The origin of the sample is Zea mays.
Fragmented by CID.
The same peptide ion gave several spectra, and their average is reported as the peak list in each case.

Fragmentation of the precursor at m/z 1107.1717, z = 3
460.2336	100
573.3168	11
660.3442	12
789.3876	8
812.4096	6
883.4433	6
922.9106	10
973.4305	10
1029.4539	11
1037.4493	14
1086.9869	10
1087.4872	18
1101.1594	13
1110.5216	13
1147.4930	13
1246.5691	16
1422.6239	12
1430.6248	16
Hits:
#1 EKPSQEIAGSDELLDC(+57.02)ATEVDDQESLPESK, probability 90%
Formula: C136H219N35O59S
Explained peaks: 460.2336 is y4 | 1087.4872 is b20++ iso1 | 1246.5691 is y11 | 1430.6248 is b26++ | 1037.4493 is b19++ | 1147.4930 is y10 | 1101.1594 is parent-H2O+++ | 660.3442 is y6 | 573.3168 is y5 | 1086.9869 is b20++ | 789.3876 is y7 | 812.4096 is b7 | 883.4433 is b8